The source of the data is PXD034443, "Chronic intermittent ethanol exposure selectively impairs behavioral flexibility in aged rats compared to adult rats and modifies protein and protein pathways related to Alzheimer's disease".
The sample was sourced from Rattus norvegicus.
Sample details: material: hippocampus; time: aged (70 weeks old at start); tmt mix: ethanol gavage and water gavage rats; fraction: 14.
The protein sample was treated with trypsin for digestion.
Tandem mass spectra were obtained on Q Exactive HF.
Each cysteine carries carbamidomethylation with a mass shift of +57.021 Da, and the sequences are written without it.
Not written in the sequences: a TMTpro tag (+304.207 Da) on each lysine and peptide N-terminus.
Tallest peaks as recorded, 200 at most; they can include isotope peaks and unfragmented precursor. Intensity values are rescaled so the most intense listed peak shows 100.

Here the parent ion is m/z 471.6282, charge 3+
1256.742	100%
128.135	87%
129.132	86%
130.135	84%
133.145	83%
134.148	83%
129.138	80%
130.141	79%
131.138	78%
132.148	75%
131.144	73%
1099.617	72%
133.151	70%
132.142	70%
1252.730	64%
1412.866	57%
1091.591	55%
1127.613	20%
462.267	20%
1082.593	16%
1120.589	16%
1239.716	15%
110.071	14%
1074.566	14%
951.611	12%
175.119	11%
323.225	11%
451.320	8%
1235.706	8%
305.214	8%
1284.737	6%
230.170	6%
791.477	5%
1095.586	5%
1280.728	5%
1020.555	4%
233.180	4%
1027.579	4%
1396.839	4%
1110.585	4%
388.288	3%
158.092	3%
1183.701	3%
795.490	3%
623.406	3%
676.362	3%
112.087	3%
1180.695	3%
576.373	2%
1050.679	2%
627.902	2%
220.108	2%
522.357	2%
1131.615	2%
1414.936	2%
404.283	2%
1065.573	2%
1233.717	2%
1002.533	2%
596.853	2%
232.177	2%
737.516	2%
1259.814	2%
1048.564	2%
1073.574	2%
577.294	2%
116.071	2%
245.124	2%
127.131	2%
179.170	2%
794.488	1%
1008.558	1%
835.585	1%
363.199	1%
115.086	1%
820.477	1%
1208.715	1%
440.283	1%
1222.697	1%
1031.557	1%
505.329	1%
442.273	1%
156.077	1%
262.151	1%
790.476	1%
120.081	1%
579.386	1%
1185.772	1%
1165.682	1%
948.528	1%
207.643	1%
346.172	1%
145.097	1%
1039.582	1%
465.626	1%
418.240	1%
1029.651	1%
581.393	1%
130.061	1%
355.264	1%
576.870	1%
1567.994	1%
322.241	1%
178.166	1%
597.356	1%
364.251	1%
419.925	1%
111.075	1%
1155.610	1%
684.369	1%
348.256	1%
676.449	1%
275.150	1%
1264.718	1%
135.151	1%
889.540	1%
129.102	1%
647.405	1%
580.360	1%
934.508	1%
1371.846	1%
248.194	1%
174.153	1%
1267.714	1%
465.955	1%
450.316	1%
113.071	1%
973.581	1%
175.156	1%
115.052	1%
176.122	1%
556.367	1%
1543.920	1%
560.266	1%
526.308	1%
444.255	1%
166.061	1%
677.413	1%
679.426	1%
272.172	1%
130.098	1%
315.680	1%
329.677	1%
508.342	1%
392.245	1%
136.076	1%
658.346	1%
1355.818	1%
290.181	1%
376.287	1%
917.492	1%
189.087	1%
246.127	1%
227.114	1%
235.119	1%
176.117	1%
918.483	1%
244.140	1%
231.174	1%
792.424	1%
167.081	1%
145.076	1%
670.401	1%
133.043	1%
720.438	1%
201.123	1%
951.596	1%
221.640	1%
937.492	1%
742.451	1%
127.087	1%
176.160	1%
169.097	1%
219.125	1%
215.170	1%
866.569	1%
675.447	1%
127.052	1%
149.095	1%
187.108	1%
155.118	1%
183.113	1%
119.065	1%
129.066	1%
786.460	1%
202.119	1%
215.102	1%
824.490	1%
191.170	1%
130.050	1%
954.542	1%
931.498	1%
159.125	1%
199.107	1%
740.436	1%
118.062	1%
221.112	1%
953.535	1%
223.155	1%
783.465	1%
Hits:
  KVDVTSR	90%
Mods: only the fixed ones | Theoretical neutral mass: 1411.8644 Da | Mass error: -1.2 ppm | Matched intensity: 65% | Backbone bonds with an ion: 6 of 6 | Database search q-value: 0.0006 | From protein: Endophilin-A1 (Sh3gl2, O35179) | Organism: Rattus norvegicus
Fragment matches:
112.09 imm R-NH3
127.13 tag reporter
128.14 tag reporter
129.13 tag reporter
129.14 tag reporter
130.14 tag reporter
130.14 tag reporter
131.14 tag reporter
131.14 tag reporter
132.14 tag reporter
132.15 tag reporter
133.15 tag reporter
133.15 tag reporter
134.15 tag reporter
135.15 tag reporter
158.09 y1-NH3
175.12 y1
176.12 y1 M+1
244.14 y2-H2O
245.12 y2-NH3
246.13 y2-NH3 M+1
262.15 y2
305.21 whole tag
329.68 y6-H2O 2+
346.17 y3-NH3
363.20 y3
444.26 y4-H2O
462.27 y4
465.63 precursor-H2O 3+
560.27 y5-NH3
576.37 b5 2+
576.87 b5 2+ M+1
577.29 y5
658.35 y6-H2O
676.36 y6
737.52 b1
951.61 b3
1050.68 b4
1412.87 precursor